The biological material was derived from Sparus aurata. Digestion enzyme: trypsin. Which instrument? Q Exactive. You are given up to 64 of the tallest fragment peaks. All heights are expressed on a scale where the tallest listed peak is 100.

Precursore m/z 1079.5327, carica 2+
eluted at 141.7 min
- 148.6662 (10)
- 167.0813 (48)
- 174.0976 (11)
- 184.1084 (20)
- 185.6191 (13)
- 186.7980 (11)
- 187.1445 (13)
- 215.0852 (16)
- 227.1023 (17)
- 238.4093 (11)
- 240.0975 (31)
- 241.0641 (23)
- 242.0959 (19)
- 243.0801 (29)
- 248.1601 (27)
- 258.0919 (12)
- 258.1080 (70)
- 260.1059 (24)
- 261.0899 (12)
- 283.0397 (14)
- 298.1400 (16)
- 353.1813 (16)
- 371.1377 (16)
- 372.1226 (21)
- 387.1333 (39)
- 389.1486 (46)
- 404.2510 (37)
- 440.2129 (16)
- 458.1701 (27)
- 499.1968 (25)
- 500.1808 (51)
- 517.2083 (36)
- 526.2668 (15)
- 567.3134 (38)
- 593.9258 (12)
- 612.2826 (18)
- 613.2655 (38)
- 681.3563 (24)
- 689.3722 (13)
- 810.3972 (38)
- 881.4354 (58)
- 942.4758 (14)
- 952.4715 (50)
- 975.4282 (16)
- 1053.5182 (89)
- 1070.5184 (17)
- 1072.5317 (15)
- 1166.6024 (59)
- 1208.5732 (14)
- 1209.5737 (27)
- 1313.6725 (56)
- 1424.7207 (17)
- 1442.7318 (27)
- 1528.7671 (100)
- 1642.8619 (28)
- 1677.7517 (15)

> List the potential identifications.
QMEQISQFLTAAENYGVTK
ID confidence: 99%

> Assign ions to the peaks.
- 240.0975: int(EQ-H2O)
- 242.0959: b(2)-H2O
- 243.0801: b(2)-NH3
- 248.1601: y(2)
- 258.1080: int(EQ)
- 260.1059: b(2)
- 261.0899: int(ME)
- 371.1377: b(3)-H2O
- 372.1226: b(3)-NH3
- 389.1486: b(3)
- 404.2510: y(4)
- 499.1968: b(4)-H2O
- 500.1808: b(4)-NH3
- 517.2083: b(4)
- 567.3134: y(5)
- 612.2826: b(5)-H2O
- 613.2655: b(5)-NH3
- 681.3563: y(6)
- 810.3972: y(7)
- 881.4354: y(8)
- 952.4715: y(9)
- 975.4282: b(8)-NH3
- 1053.5182: y(10)
- 1070.5184: parent-H2O++
- 1166.6024: y(11)
- 1313.6725: y(12)
- 1528.7671: y(14)

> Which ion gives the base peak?
The peak at m/z 1528.7671 is assigned to y(14), which represents the last 14 residues (SQFLTAAENYGVTK), charge 1+.

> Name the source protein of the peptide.
Transgelin (TAGLN, A0A671TGS5), residues 95 to 113.